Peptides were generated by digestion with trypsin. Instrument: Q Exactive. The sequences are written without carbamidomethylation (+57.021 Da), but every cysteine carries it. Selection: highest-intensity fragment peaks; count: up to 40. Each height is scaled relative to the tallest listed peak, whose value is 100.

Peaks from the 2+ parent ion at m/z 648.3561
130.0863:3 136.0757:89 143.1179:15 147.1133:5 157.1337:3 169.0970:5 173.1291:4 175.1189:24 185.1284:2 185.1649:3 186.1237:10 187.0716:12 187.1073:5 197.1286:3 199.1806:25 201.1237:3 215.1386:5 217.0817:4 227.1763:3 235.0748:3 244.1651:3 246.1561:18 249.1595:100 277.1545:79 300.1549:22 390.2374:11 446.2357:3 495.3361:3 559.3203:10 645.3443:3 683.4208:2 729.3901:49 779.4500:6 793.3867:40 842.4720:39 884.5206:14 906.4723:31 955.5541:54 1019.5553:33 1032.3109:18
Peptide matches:
#1 YILLSM(ox)LAQ(deam)AR: confident, 98%
Modifications: oxidation on M6 and deamidation on Q9
Theoretical neutral mass: 1294.6955 Da
Error: +1.6 ppm
Matched intensity: 82%
Bond coverage: 7 of 10
Fragment assignments: y1 +R at 175.1189 | y2 +A at 246.1561 | y4 +AQ(deam) at 446.2357 | y5 +L at 559.3203 | y7 +SM(ox) at 793.3867 | y8 +L at 906.4723 | y9 +L at 1019.5553 | b2 +YI at 277.1545 | b3 +L at 390.2374 | y7-CH4SO at 729.3901 | y8-CH4SO at 842.4720 | y9-CH4SO at 955.5541 | a2 at 249.1595 | int. LA-CO at 157.1337 | int. LS-CO at 173.1291 | int. LA at 185.1284 | int. IL-CO at 199.1806 | int. LS at 201.1237 | int. IL at 227.1763 | int. SM(ox) at 235.0748 | imm(Y) at 136.0757